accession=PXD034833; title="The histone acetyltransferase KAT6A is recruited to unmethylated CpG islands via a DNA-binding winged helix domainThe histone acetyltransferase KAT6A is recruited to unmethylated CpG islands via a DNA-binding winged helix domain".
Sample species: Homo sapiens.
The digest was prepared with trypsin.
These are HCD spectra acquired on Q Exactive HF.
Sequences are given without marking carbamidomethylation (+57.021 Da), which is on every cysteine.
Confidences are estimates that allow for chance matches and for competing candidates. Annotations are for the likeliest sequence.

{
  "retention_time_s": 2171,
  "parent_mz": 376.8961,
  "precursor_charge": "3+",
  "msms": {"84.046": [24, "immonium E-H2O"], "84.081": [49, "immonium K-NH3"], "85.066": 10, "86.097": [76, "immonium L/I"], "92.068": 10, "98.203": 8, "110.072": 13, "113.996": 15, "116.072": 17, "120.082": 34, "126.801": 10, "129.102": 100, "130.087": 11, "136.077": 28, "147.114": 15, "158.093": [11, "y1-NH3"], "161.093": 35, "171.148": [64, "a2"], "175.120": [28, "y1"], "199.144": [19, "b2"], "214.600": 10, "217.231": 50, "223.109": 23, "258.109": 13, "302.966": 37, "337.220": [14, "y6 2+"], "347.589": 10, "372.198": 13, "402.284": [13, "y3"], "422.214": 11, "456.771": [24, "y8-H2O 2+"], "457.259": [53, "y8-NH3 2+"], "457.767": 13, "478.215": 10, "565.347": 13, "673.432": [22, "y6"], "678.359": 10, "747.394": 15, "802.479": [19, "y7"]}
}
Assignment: VVQETGIKVR, probability 99%
Calculated mass: 1127.6663 Da
Precursor error: +0.2 ppm
Bonds covered: 5 of 9
Taxon: Homo sapiens